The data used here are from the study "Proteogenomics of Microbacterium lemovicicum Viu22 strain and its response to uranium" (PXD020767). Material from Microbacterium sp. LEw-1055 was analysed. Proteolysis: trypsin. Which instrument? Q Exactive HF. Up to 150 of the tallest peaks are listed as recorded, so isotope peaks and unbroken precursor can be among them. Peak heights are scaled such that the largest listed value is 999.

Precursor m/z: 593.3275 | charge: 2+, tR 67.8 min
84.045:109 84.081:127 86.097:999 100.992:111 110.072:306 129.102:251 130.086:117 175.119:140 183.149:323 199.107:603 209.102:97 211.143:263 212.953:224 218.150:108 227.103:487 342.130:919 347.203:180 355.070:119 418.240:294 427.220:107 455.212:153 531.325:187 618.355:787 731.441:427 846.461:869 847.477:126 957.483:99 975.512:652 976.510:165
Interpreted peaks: 175.119 -> y1; 347.203 -> y3; 418.240 -> y4; 531.325 -> y5; 618.355 -> y6; 731.441 -> y7; 846.461 -> y8; 975.512 -> y9; 211.143 -> b2; 455.212 -> b4; 183.149 -> a2; 427.220 -> a4; 199.107 -> int(PE-CO); 227.103 -> int(PE); 342.130 -> int(PED); 84.045 -> immonium E-H2O; 86.097 -> immonium L/I; 976.510 -> y9 M+1
Match: LPEDLSLATAR
ID confidence: 0.99
Also possible: none close
Precursor error: +0.3 ppm; Explained intensity: 82%; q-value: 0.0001; Residues whose order the peaks leave open: L1-P2, T9-A10